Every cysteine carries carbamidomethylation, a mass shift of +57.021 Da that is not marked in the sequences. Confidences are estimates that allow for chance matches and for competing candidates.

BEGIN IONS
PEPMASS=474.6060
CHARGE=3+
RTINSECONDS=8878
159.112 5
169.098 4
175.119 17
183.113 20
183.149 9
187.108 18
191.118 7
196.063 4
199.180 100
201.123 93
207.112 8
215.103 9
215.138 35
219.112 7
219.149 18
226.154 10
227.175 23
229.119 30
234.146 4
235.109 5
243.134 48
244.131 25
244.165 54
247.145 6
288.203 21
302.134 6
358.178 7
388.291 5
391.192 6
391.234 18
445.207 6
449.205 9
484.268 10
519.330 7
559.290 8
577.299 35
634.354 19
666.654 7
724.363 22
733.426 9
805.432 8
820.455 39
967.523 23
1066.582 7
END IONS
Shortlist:
- LLEVFSVDKFPK (0.99)
PTMs: none; Elemental formula: C69H108N14O18; Theoretical neutral mass: 1420.7966 Da; Precursor error: -0.3 ppm; Source protein: 2,3,4,5-tetrahydropyridine-2,6-dicarboxylate N-succinyltransferase (dapD, G3XD76); Location: 161-172; Precursor neutral mass: 1420.796 Da
Explained peaks: [(199.180, "a(2)"), (226.154, "y(2)-H2O"), (227.175, "b(2)"), (244.165, "y(2)"), (302.134, "internal-SVD"), (391.234, "y(3)"), (449.205, "internal-FSVD"), (484.268, "y(8)++"), (519.330, "y(4)"), (634.354, "y(5)"), (733.426, "y(6)"), (820.455, "y(7)"), (967.523, "y(8)"), (1066.582, "y(9)")]

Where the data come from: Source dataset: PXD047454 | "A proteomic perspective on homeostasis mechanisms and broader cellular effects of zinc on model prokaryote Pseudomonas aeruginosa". The sample originates from Pseudomonas aeruginosa PAO1. Experimental condition: material: cells; medium: M9 minimal medium; time: 16 h (mid-log phase). Protease used: trypsin. Spectra were acquired on Q Exactive.